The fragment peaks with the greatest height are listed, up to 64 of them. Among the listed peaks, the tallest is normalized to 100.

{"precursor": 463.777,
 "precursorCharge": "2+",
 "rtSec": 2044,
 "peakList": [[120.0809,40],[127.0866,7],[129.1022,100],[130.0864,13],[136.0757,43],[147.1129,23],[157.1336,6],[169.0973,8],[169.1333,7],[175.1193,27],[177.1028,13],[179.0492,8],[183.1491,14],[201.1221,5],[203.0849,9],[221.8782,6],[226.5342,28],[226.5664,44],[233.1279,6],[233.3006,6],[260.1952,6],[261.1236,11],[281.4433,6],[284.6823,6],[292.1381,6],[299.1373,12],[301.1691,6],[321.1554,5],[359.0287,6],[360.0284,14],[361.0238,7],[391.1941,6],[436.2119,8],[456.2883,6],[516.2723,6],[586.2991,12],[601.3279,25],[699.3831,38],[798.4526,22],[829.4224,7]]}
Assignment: KVLTFYR (almost certain, 98%)
Matched intensity: 30%
Protein: Lytic transglycosylase domain-containing protein (CBS1_03940, A0ABX5QR73)
Organism: Fervidobacterium changbaicum
Precursor neutral mass: 925.539 Da
Interpreted peaks:
| m/z | ion |
|---|---|
| 120.0809 | F immonium |
| 136.0757 | Y immonium |
| 175.1193 | y1 |
| 321.1554 | y2-NH3 |
| 586.2991 | y4 |
| 699.3831 | y5 |
| 798.4526 | y6 |

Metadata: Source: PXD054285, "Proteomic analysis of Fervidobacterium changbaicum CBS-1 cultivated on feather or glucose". Taxon: Fervidobacterium changbaicum. Recorded for this sample: strain: CBS-1; genome: CP026721. Proteins were proteolysed with trypsin. MS used: Orbitrap Exploris 480.